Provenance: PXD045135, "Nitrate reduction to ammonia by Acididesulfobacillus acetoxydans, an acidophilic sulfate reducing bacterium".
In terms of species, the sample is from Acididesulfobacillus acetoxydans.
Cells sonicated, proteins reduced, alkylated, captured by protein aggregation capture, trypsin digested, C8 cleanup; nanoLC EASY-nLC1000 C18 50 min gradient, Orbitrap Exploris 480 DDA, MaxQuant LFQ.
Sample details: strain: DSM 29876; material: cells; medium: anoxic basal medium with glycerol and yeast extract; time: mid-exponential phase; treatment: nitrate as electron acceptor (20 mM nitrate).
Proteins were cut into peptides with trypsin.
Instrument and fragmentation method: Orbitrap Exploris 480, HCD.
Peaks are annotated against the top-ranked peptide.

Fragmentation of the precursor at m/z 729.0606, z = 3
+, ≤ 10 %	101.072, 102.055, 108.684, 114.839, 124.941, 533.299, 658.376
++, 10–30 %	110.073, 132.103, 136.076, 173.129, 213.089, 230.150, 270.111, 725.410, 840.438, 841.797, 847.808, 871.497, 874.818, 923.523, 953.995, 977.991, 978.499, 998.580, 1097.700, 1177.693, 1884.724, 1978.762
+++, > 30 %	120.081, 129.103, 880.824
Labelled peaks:
- 132.10: y1 +L
- 978.50: y17^2
- 230.15: b2 +TK
- 1177.69: b10
- 954.00: b17^2
- 270.11: int. GPD
- 102.06: imm. E
- 120.08: imm. F
- 136.08: imm. Y
What it could be:
1. TKYTSLKELLPESFGPDFL (confidence 0.60)